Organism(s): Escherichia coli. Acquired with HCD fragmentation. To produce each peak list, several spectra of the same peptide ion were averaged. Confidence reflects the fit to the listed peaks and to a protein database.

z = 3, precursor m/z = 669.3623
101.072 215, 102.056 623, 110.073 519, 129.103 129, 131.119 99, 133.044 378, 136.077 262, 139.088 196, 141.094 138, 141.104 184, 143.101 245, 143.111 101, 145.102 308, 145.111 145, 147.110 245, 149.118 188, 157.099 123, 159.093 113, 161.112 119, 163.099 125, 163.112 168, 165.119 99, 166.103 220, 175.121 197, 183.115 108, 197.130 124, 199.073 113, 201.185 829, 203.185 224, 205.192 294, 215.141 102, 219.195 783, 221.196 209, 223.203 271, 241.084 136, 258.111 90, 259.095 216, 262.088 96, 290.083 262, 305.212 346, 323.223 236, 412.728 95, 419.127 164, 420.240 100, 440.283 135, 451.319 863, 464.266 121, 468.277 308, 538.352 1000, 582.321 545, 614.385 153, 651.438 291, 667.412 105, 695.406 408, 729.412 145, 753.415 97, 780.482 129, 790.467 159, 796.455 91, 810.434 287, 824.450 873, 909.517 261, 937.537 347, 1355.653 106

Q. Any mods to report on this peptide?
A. Yep: an iTRAQ 8-plex tag on the N-terminus, carbamidomethylation on C6 and an iTRAQ 8-plex tag on K11.

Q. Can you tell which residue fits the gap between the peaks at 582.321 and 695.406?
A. The match is leucine or isoleucine (L/I): gap 113.085, residue mass 113.084.

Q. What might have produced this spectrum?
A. (itraq8)-YNLELC(cam)EEISK(itraq8), probability 0.99

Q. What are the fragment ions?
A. y2+ = 538.352; b4+ = 824.450; y1+ = 451.319; immonium E = 102.056; b2+ = 582.321; b3+ = 695.406; immonium C(cam) = 133.044; b5+ = 937.537; tag ion = 305.212; b1+ = 468.277; y3+ = 651.438; immonium Y = 136.077; y5+ = 909.517; internal C(cam)EE = 419.127; a1+ = 440.283; y4+ = 780.482; b8+ = 1355.653; a3+ = 667.412; a4+ = 796.455

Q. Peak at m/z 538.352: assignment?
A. It is y2+ at m/z 538.352: the last 2 residues (SK), charge 1+.

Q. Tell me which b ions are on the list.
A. b1, b2, b3, b4, b5 and b8.